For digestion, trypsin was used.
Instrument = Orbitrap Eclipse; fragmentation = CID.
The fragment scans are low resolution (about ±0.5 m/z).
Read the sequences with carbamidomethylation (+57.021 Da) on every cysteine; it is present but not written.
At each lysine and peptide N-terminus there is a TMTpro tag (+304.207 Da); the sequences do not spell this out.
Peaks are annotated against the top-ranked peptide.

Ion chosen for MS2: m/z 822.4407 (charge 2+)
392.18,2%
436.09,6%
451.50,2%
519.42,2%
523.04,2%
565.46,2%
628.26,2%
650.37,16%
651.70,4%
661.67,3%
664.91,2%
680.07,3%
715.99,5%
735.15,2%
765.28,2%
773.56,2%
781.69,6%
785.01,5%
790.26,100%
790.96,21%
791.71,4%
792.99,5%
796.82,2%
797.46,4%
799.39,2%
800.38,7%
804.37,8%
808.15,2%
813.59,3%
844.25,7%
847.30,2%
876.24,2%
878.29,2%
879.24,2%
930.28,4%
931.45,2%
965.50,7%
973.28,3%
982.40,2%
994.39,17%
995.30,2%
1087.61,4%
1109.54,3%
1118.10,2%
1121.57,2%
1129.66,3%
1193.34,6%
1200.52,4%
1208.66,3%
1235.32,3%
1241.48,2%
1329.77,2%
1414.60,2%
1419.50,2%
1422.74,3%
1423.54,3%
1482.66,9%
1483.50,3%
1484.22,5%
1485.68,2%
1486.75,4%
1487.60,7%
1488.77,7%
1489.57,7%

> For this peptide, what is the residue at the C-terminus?
The residue is lysine (K).

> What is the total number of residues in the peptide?
The peptide has 9 residues.

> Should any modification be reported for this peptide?
Yep: oxidation on M4.

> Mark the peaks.
y5 847.30
y6 994.39
y7 1109.54
y8 1208.66
b1 436.09
b3 650.37
b4 797.46
b6 965.50
b8 1193.34
b5-H2O 876.24
y6 isotope 995.30

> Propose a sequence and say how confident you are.
MVDM(+15.99)PANNK
Confidence in the match: 99%

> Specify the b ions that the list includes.
b1, b3, b4, b6 and b8.

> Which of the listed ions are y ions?
y5, y6, y7 and y8.

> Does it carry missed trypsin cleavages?
No missed cleavages.

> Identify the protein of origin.
Methyltransferase-like 26 (Mettl26, Q9DCS2), residues 189 to 197.